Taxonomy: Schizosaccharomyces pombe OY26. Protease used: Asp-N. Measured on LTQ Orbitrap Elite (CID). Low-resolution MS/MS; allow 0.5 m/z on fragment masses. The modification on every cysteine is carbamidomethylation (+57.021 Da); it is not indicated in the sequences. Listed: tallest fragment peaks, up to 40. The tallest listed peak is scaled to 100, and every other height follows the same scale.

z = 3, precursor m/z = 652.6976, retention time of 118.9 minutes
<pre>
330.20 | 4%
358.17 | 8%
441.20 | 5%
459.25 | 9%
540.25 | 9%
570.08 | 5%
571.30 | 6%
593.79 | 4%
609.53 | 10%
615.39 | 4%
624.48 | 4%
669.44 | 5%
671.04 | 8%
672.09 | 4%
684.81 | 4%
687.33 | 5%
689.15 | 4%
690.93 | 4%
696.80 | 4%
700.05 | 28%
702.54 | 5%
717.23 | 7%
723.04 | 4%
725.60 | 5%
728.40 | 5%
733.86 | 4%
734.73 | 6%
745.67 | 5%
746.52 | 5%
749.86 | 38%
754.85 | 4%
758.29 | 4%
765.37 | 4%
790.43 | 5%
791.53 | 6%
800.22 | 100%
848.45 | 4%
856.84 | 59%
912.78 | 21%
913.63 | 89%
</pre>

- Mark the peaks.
  - a3, 330.20
- b3, 358.17
- b4-H2O, 441.20
- b4, 459.25
- b5-H2O, 540.25
- y5, 615.39
- b6, 687.33
- y12^2+, 700.05
- y13^2+, 749.86
- y14^2+ or b14^2+, 800.22
- y15^2+ or b15^2+, 856.84
- b16^2+, 912.78

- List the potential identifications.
  1. [Acetyl]-SDITVEPIGKQMEKLIL (confidence 0.99)

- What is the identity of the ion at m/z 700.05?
  Ion y12^2+ is the peak at m/z 700.05: the last 12 residues (EPIGKQMEKLIL), charge 2+.

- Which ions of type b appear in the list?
  b3, b4, b6 and b16.

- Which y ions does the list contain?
  y5, y12 and y13.